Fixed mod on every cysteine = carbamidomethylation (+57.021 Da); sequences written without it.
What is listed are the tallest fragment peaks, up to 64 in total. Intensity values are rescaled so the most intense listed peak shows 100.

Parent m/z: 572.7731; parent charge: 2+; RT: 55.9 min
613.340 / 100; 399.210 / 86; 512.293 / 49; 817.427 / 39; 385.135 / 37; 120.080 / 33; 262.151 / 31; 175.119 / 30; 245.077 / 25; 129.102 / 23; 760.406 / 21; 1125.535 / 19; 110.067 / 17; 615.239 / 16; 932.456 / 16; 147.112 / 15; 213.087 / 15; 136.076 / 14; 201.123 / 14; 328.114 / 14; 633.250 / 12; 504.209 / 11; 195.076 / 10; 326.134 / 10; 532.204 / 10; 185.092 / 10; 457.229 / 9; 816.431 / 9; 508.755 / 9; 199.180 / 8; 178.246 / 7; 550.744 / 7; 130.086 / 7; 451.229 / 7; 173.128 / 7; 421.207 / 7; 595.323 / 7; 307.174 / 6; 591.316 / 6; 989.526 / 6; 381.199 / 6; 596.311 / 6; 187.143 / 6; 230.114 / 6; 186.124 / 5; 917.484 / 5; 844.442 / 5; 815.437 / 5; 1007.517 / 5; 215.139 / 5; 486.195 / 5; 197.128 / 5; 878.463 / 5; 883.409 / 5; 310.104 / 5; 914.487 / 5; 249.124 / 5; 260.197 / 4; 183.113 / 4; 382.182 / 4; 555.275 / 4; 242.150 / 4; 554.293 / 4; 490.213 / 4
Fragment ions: 175.119 [y1 +R] | 262.151 [y2 +S] | 399.210 [y3 +H] | 512.293 [y4 +I] | 613.340 [y5 +T] | 307.174 [y5(2+)] | 760.406 [y6 +F] | 817.427 [y7 +G] | 932.456 [y8 +D] | 213.087 [b2 +[Gln->pyro-Glu]-QT] | 328.114 [b3 +D] | 385.135 [b4 +G] | 532.204 [b5 +F] | 633.250 [b6 +T] | 381.199 [y3-H2O] | 382.182 [y3-NH3] | 596.311 [y5-NH3] | 195.076 [b2-H2O] | 310.104 [b3-H2O] | 615.239 [b6-H2O] | 185.092 [a2] | 504.209 [a5] | 187.143 [int(TI-CO)] | 197.128 [int(TI-H2O)] | 215.139 [int(TI)] | 249.124 [int(FT)] | 120.080 [immonium F]
Interpretation: [Gln->pyro-Glu]-QTDGFTIHSR, 99%
Modified residues: cyclisation to pyroglutamate on the N-terminus
Calculated monoisotopic mass: 1143.5309 Da
Bonds covered: 8 of 9

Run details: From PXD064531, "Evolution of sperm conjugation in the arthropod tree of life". Experimental condition: organism: Cuerna striata; material: spermatostyles (pooled from several males); extract: SDS-PAGE gel slice, in-gel tryptic digest; fraction: gel slice 2. The peptides result from digestion with trypsin. MS/MS acquired on Orbitrap Fusion Lumos.